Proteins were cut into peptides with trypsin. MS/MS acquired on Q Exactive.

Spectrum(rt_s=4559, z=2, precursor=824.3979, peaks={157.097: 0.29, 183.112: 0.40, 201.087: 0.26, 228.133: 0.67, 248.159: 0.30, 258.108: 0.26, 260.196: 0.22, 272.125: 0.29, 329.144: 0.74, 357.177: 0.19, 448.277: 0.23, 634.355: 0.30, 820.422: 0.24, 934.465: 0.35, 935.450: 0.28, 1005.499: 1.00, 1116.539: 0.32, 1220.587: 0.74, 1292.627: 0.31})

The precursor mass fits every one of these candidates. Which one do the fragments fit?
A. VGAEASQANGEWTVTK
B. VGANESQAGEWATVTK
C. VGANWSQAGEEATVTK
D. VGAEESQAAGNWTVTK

A
Series b and y, matched ions: 10 for A, 4 for B, 4 for C and 6 for D.

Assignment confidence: 0.99
Peak identities:
mz,ion
157.097,b2
201.087,int AE
228.133,b3
248.159,y2
258.108,int GAE
272.125,int AEA
329.144,int GAEA
357.177,b4
448.277,y4
634.355,y5
820.422,y7
934.465,y8
1005.499,y9
1116.539,y10-NH3
1220.587,y11